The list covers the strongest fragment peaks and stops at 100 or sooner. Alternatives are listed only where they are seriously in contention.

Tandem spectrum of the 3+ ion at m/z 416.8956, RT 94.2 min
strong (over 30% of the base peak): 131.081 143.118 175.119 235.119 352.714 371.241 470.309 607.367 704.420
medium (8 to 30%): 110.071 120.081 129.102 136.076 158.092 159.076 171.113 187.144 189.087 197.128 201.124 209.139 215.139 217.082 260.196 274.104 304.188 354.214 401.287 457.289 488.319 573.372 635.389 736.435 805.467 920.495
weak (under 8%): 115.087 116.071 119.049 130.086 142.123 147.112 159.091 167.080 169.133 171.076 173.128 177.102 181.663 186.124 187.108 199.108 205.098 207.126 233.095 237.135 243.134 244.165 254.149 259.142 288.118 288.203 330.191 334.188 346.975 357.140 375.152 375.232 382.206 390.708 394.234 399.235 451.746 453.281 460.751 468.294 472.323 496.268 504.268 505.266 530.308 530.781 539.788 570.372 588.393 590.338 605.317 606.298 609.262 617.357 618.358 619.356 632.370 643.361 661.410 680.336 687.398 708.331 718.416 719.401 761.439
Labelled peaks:
175.119,y1 +R
371.241,y3 +PV
186.124,y3++
470.309,y4 +V
607.367,y5 +H
304.188,y5++
704.420,y6 +P
352.714,y6++
805.467,y7 +T
920.495,y8 +D
460.751,y8++
496.268,y9++ +A
539.788,y10++ +S
171.113,b2 +AV
158.092,y1-NH3
354.214,y3-NH3
453.281,y4-NH3
590.338,y5-NH3
687.398,y6-NH3
394.234,y7-H2O++
451.746,y8-H2O++
530.781,y10-H2O++
143.118,a2
131.081,int. SA-CO
159.076,int. SA
169.133,int. VP-CO
187.108,int. VS
189.087,int. DT-CO
197.128,int. VP
199.108,int. TP
207.126,int. PH-CO
209.139,int. HV-CO
217.082,int. DT
235.119,int. PH
237.135,int. HV
274.104,int. SAD
288.118,int. ADT
334.188,int. PHV
375.152,int. SADT
530.308,int. PHVPV
110.071,immonium H
Putative peptide: AVSADTPHVPVR, very high
Modifications: none
Molecular formula: C54H89N17O17
Calculated monoisotopic mass: 1247.6622 Da
Error: +2.2 ppm
Matched intensity: 67%
Bond coverage: 9 of 11
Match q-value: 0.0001
Protein match: Dihydropteroate synthase (folP1, P9WND1)
Organism: Mycobacterium tuberculosis
Neutral mass: 1247.665 Da
Residues whose order the peaks leave open: A1-V2, P10-V11

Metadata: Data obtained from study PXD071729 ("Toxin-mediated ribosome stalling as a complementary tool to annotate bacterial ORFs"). Material from Mycobacterium tuberculosis H37Rv was analysed. Peptides were produced with trypsin as the protease. Instrument: Orbitrap Eclipse.